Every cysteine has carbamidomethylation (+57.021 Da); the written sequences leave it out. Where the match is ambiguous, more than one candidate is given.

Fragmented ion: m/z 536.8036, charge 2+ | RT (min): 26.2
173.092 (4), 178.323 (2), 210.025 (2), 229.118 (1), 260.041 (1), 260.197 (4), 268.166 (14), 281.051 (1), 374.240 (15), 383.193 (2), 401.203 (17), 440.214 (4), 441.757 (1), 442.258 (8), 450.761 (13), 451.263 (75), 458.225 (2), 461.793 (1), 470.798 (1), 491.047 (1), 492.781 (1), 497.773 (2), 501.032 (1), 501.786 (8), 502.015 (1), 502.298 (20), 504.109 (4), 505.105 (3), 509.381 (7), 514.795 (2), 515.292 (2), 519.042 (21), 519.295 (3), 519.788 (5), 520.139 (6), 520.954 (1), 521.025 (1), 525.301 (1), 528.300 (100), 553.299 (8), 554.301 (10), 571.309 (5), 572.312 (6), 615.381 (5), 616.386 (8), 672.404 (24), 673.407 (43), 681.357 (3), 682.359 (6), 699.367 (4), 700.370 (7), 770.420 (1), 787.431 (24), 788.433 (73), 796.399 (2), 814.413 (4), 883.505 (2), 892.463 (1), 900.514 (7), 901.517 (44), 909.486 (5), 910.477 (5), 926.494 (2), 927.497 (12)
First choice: ATIDGLQNLK
Posterior probability: 99%
Could also be: none in contention
PTMs: none; Monoisotopic mass: 1071.5924 Da; Bond coverage: 8 of 9; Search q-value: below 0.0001; From protein: Small ribosomal subunit protein uS5 (rpsE, P66578); Species: Staphylococcus aureus; Measured neutral mass: 1071.593 Da; Stretches of unproven order: A1-T2
Fragment ions:
173.092	b2
229.118	ID internal
260.197	y2
268.166	b3-H2O
374.240	y3
383.193	b4-H2O
401.203	b4
440.214	b5-H2O
441.757	y8-H2O(2+)
450.761	y8(2+)
458.225	b5
502.298	y4
553.299	b6-H2O
571.309	b6
615.381	y5
672.404	y6
681.357	b7-H2O
699.367	b7
787.431	y7
900.514	y8
926.494	b9

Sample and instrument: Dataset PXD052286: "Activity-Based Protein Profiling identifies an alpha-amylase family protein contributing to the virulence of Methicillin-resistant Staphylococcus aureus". Sample species: Staphylococcus aureus. Activity-based protein profiling was used to find active retaining glycosidases in methicillin-resistant Staphylococcus aureus as possible drug targets. Live USA300 JE2 cells were labelled with a cocktail of three biotinylated glycosidase probes or with DMSO vehicle, in three biological replicates, and the probe-bound proteins were enriched on streptavidin and identified by LC-MS/MS. Candidate enzymes were then tested by CRISPRi silencing for growth, biofilm formation and virulence. Sample conditions: strain: USA300 JE2; material: cells; medium: tryptic soy agar with 100 mM MgCl2; time: 24 h growth; extract: streptavidin enrichment of probe-labelled proteins. Peptides were produced with trypsin as the protease. Acquisition: CID on LTQ Orbitrap.